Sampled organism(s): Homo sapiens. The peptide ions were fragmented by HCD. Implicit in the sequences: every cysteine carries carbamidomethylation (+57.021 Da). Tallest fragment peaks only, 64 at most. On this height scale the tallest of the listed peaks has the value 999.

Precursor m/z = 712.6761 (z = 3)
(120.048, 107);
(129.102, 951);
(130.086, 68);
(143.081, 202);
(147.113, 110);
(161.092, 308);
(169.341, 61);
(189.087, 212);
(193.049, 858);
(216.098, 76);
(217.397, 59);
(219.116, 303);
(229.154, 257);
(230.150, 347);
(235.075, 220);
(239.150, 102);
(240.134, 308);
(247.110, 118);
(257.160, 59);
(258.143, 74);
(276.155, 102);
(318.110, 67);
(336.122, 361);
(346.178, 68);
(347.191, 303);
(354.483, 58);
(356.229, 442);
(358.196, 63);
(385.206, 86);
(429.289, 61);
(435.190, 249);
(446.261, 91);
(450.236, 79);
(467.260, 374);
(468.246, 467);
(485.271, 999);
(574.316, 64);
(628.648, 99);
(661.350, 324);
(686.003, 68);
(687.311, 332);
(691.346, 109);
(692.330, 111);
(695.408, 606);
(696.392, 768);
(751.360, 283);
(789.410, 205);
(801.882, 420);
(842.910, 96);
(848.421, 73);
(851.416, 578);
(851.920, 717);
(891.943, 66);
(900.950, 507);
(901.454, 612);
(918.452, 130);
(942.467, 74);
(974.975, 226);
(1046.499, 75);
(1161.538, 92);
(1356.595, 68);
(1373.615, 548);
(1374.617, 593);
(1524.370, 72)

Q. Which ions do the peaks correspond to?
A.
y1-H2O+	129.10
y1-NH3+	130.09
y1+	147.11
a2+	161.09
b2+	189.09
y2-H2O+	258.14
y2+	276.16
b3-H2O+	318.11
b3+	336.12
int(M(+15.99)VV)	346.18
y3+	347.19
b4+	435.19
y4+	446.26
y5+	574.32
y6+	661.35
y12++	687.31
precursor-CH4SO+++	691.35
y13++	751.36
y7+	789.41
y14++	801.88
y15-NH3++	842.91
y15++	851.42
y15++ isotope	851.92
y16-H2O++	891.94
y16++	900.95
y16++ isotope	901.45
y8+	918.45
y10+	1161.54
y12-NH3+	1356.60
y12+	1373.62
y12+ isotope	1374.62

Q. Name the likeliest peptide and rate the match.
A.
1. TSM(+15.99)VVTKPDDQEQSQVAEK - 99%

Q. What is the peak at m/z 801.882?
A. Ion y14++ is the peak at m/z 801.882: the last 14 residues (TKPDDQEQSQVAEK), charge 2+.

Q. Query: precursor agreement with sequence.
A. Calc. m/z 712.6757, error +0.6 ppm.

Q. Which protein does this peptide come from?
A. Inter-alpha-trypsin inhibitor heavy chain H4 (ITIH4, Q14624), residues 589 to 607.